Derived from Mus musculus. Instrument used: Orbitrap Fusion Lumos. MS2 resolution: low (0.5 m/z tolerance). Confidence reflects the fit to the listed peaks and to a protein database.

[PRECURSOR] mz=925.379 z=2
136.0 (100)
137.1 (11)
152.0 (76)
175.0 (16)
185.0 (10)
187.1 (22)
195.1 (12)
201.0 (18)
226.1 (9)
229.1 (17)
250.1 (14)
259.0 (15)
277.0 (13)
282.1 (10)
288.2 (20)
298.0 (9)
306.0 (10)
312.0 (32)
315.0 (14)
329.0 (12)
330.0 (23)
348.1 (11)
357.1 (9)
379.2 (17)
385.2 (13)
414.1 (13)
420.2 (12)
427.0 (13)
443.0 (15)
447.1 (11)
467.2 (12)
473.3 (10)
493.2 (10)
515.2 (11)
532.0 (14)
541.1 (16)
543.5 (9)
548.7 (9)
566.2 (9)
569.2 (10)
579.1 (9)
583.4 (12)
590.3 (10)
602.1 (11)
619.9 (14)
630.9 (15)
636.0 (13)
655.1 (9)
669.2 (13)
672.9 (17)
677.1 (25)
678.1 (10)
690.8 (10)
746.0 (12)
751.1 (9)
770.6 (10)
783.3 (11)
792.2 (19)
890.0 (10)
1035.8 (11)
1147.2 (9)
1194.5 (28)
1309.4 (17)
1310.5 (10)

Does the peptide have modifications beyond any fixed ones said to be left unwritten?
Yes, phosphorylation on S7.

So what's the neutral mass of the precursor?
Multiplying (m/z − 1.00728) by 2 gives a neutral mass of 1848.743 Da.

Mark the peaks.
175.0 y1 +R
677.1 y6
792.2 y7 +D
229.1 b2 +EV
330.0 b3 +T
443.0 b4 +L
569.2 y10-H3PO4 2+
1194.5 y11-H3PO4
1309.4 y12-H3PO4
312.0 b3-H2O
201.0 a2
678.1 y6 isotope
1310.5 y12-H3PO4 isotope

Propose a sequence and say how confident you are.
EVTLDGS[+79.9663]FEDTGNTER
Chance of being right: 98%

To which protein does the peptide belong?
Aftiphilin (Aftph, Q80WT5), residues 278 to 293.

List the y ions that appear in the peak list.
y1, y6 and y7.